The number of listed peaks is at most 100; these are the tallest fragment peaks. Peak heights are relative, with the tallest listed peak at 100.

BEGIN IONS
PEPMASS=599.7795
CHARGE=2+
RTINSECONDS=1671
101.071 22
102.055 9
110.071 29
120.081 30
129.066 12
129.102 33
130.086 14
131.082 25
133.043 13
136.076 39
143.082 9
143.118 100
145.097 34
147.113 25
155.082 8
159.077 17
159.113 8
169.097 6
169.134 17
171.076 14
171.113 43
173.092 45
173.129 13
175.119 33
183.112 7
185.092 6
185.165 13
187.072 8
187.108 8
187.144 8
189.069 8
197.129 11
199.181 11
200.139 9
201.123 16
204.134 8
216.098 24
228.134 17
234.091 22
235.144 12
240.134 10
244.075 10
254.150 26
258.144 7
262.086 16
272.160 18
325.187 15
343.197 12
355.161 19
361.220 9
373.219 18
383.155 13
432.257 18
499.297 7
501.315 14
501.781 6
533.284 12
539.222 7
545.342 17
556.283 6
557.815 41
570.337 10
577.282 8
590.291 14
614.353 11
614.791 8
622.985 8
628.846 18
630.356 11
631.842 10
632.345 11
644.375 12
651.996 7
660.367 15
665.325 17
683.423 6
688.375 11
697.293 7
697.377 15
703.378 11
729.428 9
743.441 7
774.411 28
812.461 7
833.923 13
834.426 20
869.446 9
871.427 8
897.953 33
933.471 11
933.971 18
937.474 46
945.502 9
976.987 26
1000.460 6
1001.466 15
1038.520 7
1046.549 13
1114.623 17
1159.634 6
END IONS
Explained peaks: 175.119 (y1 +R), 361.220 (y3 +SV), 432.257 (y4 +A), 545.342 (y5 +L), 660.367 (y6 +D), 774.411 (y7 +N), 937.474 (y8 +Y), 1038.520 (y9 +T), 262.086 (b2 +C[Carbamidomethyl]T), 244.075 (b2-H2O), 133.043 (a1), 234.091 (a2), 136.076 (imm. Y)
Interpretation: C[Carbamidomethyl]TYNDLASVR, probability 0.99
Molecular formula: C49H79N15O18S | Precursor mass error: -0.3 ppm | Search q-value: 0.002 | Peptide ends: one end was not made by the enzyme | Stretches of unproven order: S8-V9

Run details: Proteins were proteolysed with trypsin. These are HCD spectra acquired on Orbitrap Exploris 480.